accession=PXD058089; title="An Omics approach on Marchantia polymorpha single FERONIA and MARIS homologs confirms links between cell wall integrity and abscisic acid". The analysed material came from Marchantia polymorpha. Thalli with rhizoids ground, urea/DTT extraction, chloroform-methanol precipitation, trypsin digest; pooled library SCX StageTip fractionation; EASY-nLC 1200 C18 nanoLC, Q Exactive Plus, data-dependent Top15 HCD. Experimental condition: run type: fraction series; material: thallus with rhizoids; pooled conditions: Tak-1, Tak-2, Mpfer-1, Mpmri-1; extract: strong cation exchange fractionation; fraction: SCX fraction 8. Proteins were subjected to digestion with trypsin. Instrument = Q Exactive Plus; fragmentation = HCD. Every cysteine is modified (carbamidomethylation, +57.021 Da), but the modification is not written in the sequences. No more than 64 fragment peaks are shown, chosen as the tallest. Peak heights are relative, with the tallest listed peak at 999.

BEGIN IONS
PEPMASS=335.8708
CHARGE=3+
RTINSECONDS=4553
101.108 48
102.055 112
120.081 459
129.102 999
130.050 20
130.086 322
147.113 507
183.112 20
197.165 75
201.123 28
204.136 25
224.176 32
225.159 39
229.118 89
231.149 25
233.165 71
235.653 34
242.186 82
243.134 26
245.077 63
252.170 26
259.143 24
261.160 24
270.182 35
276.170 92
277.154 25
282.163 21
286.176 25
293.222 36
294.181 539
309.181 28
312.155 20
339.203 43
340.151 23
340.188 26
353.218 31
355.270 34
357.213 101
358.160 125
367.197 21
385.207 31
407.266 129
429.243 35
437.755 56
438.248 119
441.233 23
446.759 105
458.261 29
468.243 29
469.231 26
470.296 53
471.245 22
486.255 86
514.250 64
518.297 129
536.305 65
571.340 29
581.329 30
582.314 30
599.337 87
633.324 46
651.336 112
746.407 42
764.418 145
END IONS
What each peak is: K immonium 101.11, E immonium 102.06, F immonium 120.08, y1-H2O 129.10, y1-NH3 130.09, y1 147.11, int(LD-CO) 201.12, y3++ 204.14, b2-H2O 224.18, b2-NH3 225.16, int(LD) 229.12, int(LF-CO) 233.17, b4++ 235.65, b2 242.19, int(EL) 243.13, int(DE) 245.08, int(LF) 261.16, y2-H2O 276.17, y2-NH3 277.15, y2 294.18, int(LDE-H2O) 340.15, b3 355.27, int(KLD) 357.21, int(LDE) 358.16, y3 407.27, y7-H2O++ 437.76, y7-NH3++ 438.25, y7++ 446.76, b4 470.30, int(LDEL) 471.25, int(KLDE) 486.26, y4-H2O 518.30, y4 536.31, b5-H2O 581.33, b5-NH3 582.31, b5 599.34, y5-H2O 633.32, y5 651.34, y6-H2O 746.41, y6 764.42
What it could be:
#1 LKLDELFK, 0.99
Modified residues: none
Mass error: -0.1 ppm
Share of listed intensity explained: 87%
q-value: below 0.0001
Residues whose order the peaks leave open: none